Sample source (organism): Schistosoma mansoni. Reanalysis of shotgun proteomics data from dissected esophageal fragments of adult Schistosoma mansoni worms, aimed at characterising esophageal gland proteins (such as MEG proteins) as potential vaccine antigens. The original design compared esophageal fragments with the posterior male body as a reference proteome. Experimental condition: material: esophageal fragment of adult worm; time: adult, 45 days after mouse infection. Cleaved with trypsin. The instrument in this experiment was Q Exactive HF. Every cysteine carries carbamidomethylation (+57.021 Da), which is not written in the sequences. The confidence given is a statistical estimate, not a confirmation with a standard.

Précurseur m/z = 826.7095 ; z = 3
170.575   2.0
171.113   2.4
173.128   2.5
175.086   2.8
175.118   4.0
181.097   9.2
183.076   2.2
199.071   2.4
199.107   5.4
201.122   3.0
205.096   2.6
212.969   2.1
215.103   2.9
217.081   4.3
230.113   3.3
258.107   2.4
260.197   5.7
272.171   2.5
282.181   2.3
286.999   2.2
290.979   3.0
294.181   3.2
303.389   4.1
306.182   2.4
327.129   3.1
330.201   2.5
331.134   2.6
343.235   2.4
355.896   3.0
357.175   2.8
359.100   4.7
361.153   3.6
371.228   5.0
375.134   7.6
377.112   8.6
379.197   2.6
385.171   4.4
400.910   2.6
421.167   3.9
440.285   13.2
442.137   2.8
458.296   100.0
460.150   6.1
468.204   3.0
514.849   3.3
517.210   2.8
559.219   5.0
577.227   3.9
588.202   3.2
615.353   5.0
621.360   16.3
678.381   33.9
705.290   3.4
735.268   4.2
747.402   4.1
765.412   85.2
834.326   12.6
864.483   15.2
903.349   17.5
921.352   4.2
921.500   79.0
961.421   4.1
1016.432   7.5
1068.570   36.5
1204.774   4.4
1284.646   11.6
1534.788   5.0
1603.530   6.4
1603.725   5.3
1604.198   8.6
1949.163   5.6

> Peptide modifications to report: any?
No, none.

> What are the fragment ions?
y2 +LK: 260.197
y4 +PT: 458.296
y5 +Y: 621.360
y6 +G: 678.381
y7 +S: 765.412
y8 +V: 864.483
y9 +G: 921.500
y10 +F: 1068.570
y12 +SE: 1284.646
b2 +VD: 215.103
b3 +C: 375.134
b5 +TT: 577.227
b6 +Q: 705.290
b7 +E: 834.326
b8 +S: 921.352
y3-H2O: 343.235
y4-H2O: 440.285
y7-H2O: 747.402
b5-H2O: 559.219
b8-H2O: 903.349
b9-H2O: 1016.432
internal PT-CO: 171.113
internal SI-CO: 173.128
internal PT-H2O: 181.097
internal ES-H2O: 199.071
internal PT: 199.107
internal SI: 201.122
internal FG: 205.096
internal ES: 217.081
internal TQ: 230.113
internal QE: 258.107
internal DCT-H2O: 359.100
internal SIC: 361.153
internal DCT: 377.112

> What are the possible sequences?
VDCTTQESICSEFGVSGYPTLK (prob. 0.99)

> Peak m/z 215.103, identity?
m/z 215.103, ion b2, the first 2 residues (VD), charge 1+.

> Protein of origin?
Probable protein disulfide-isomerase ER-60 (P38658), residues 75 to 96 (not unique: other genes encoding it, 1).

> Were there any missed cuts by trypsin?
Count: 0.